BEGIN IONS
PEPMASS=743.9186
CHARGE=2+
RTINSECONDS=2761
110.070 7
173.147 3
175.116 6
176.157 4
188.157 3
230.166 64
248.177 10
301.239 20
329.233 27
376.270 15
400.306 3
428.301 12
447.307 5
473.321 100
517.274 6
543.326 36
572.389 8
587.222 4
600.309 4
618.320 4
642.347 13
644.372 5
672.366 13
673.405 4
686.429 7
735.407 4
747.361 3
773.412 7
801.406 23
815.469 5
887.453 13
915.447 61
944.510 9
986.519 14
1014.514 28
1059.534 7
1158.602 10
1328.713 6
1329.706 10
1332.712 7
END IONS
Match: [+229.1629]-VVN[+0.9840]EENVPK[+229.1629] (confidence 0.99)
Modifications: a TMT 6/10/11-plex tag on the N-terminus, deamidation on N3 and a TMT 6/10/11-plex tag on K9
Molecular formula: C60[13C]8H113N13[15N]2O21
Error: -14.7 ppm
Explained intensity: 83%
Bond coverage: 8 of 8
Observed mass: 1485.823 Da
Stretches of unproven order: none
Peaks accounted for: cleaved tag 230.166, a1 301.239, b1 329.233, y1 376.270, a2 400.306, b2 428.301, y2 473.321, b3 543.326, y3 572.389, a4 644.372, b4 672.366, y4 686.429, parent-17^2 735.407, a5 773.412, b5 801.406, y5 815.469, a6 887.453, b6 915.447, y6 944.510, a7 986.519, b7 1014.514, y7 1059.534, y8 1158.602

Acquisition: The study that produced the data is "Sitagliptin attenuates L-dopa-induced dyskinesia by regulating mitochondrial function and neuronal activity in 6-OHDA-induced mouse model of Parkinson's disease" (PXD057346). The sample analysed here came from Mus musculus. Sample details: run type: fraction series; material: striatum; mixed conditions: vehicle + L-dopa and sitagliptin + L-dopa; fraction: fraction 01. Enzymatic digestion was performed using trypsin. Acquisition details: instrument Orbitrap Exploris 240, fragmentation HCD.